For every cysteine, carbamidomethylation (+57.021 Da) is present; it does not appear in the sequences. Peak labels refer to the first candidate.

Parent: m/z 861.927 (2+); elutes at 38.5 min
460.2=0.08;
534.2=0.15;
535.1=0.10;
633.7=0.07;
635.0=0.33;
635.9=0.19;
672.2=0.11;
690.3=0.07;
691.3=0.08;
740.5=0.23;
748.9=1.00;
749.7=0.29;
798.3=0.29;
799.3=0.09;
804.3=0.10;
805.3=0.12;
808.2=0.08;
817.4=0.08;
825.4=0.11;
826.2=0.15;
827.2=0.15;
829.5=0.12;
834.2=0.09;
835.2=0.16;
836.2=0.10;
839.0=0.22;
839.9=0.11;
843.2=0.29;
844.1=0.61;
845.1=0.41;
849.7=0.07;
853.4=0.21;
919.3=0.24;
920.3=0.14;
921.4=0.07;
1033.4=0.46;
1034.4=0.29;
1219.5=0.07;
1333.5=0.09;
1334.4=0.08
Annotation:
460.2	y4
691.3	y6 +CA
805.3	y7 +N
919.3	y9 +GG
1033.4	y10 +N
1219.5	y12 +SV
1333.5	y14 +GG
748.9	y15^2+ +Y
690.3	b7
804.3	b8 +N
672.2	b7-H2O
843.2	b9-H2O
920.3	y9 isotope
1034.4	y10 isotope
1334.4	y14 isotope
Candidates, best first: {"IIYGGSVNGGNCAELAK": 0.99}
Modified residues: only the fixed ones
Bonds covered: 8 of 16
Neutral mass: 1721.839 Da

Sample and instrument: The protein sample was treated with trypsin for digestion. Fragmentation method: CID. MS2 resolution: low (0.5 m/z tolerance).